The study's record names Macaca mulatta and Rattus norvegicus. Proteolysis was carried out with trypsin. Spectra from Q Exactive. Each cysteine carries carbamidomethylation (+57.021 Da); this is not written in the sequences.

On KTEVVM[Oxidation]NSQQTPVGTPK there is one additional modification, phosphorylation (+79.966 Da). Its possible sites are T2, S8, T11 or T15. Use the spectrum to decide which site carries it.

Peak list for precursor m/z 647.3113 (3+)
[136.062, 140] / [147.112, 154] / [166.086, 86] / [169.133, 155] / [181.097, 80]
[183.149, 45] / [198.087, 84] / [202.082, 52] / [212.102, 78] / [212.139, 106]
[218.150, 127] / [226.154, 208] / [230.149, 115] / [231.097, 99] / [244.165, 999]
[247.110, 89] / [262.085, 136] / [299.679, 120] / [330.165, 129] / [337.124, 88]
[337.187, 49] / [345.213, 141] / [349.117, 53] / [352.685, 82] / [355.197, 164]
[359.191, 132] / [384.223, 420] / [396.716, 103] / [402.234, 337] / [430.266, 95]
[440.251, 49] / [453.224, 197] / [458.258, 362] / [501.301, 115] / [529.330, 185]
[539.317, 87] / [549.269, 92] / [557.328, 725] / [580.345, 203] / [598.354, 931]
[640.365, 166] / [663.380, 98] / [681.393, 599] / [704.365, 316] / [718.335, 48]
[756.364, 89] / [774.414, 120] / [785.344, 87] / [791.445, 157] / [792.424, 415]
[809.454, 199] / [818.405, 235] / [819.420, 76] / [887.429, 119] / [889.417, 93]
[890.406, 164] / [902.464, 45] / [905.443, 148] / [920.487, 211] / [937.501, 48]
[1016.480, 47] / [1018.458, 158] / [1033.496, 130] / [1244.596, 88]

KTEVVM[Oxidation]NSQQT[Phospho]PVGTPK, modified at T11. T11 accounts for b8 2+ at 453.224, b8 at 905.443 and b9 at 1033.496, which S8 cannot do. It is T11, and not T15, that fits y3 at 345.213, y4 at 402.234 and y6 at 598.354. The modification must be on T11, not on T2, to fit b4 at 458.258, b5 at 557.328 and b6 at 704.365.

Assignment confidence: very high, 99%
Interpreted peaks:
- 147.112: y1
- 202.082: internal NS
- 212.139: b2-H2O
- 226.154: y2-H2O
- 230.149: b2
- 231.097: internal TE
- 244.165: y2
- 247.110: internal VM[Oxidation]
- 262.085: internal M[Oxidation]N
- 299.679: y6 2+
- 330.165: internal TEV
- 345.213: y3
- 349.117: internal M[Oxidation]NS
- 352.685: b6 2+
- 355.197: internal PVGT
- 359.191: b3
- 384.223: y4-H2O
- 402.234: y4
- 430.266: a4
- 440.251: b4-H2O
- 453.224: b8 2+
- 458.258: b4
- 501.301: y5
- 529.330: a5
- 539.317: b5-H2O
- 557.328: b5
- 580.345: y6-H2O
- 598.354: y6
- 640.365: b6-CH4SO
- 681.393: y7-H3PO4
- 704.365: b6
- 809.454: y8-H3PO4
- 818.405: b7
- 887.429: b8-H2O
- 889.417: y8-H2O
- 890.406: y8-NH3
- 905.443: b8
- 937.501: y9-H3PO4
- 1018.458: y9-NH3
- 1033.496: b9
- 1244.596: b11-H3PO4